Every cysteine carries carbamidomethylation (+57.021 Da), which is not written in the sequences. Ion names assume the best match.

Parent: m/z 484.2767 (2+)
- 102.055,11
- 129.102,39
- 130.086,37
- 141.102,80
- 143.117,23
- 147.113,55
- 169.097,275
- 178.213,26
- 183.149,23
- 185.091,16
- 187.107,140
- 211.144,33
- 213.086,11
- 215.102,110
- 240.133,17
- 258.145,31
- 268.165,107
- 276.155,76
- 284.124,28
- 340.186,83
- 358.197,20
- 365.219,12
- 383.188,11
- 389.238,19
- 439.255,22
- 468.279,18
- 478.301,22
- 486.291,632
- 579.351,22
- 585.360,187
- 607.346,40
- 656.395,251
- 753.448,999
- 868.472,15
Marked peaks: 753.448: y7 | 486.291: y4 | 169.097: internal-PA | 656.395: y6 | 585.360: y5 | 187.107: a2 | 215.102: b2 | 268.165: internal-PAV | 340.186: internal-PLE | 141.102: internal-PA-CO | 276.155: y2 | 147.113: y1 | 607.346: internal-PAVPLE | 129.102: y1-H2O | 130.086: y1-NH3 | 211.144: internal-PL | 258.145: y2-H2O | 284.124: internal-DPA | 183.149: internal-PL-CO | 439.255: internal-VPLE | 478.301: internal-PAVPL | 389.238: y3 | 468.279: y4-H2O | 185.091: internal-DP-CO | 868.472: y8 | 365.219: internal-PAVP | 383.188: b4 | 213.086: internal-DP | 102.055: imm. E
Peptide: VDPAVPLEK
P(correct): 99%
Matched intensity: 97%
Bonds covered: 8 of 8
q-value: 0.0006
Neutral mass: 966.539 Da
Order taken from the database: none

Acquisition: The enzyme used for digestion was trypsin. The mass spectrometer used for acquisition was Orbitrap Fusion Lumos.